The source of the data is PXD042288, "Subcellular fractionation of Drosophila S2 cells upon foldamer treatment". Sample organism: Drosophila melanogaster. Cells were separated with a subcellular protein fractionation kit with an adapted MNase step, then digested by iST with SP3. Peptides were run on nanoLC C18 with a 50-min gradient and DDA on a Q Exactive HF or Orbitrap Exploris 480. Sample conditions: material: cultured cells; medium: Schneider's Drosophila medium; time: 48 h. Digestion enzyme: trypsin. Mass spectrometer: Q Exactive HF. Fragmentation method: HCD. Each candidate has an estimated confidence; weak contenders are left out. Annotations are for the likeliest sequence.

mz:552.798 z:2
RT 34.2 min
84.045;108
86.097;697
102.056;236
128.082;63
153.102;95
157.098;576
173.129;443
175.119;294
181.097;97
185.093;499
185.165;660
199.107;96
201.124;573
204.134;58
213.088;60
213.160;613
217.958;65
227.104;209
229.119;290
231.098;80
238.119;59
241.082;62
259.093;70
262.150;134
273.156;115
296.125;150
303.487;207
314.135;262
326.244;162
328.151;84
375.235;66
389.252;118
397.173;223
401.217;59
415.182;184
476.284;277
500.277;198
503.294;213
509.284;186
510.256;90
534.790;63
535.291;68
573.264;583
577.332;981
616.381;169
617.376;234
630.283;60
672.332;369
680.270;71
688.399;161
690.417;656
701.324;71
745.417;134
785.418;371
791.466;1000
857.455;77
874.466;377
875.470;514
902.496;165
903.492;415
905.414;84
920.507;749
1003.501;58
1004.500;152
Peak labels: {"y1": 175.119, "y2": 262.150, "y3": 375.235, "y4": 476.284, "y5": 577.332, "y6": 690.417, "y7": 791.466, "y8": 920.507, "y9++": 509.284, "b2": 185.093, "b3": 314.135, "b4": 415.182, "y8-H2O": 902.496, "y9-H2O++": 500.277, "b3-H2O": 296.125, "b4-H2O": 397.173, "b5-H2O": 510.256, "a2": 157.098, "int IS-CO": 173.129, "int PE-CO": 199.107, "int IS": 201.124, "int ET-H2O": 213.088, "int PE": 227.104, "int ET": 231.098, "int PET": 328.151, "immonium E-H2O": 84.045, "immonium L/I": 86.097, "immonium E": 102.056}
Sequence: SPETLTTISR
ID confidence: 99%
Alternative assignments: none close
PTMs: none
Molecular formula: C46H81N13O18
Calculated monoisotopic mass: 1103.5823 Da
Intensity explained: 57%
Cleavages seen: 9 of 9
Species: Drosophila melanogaster
Neutral mass: 1103.581 Da
Probably co-isolated: VEEEINTLR [z=2] - b2 229.119, y3 389.252, y4 503.294, y5 616.381, y6 745.417, y7 874.466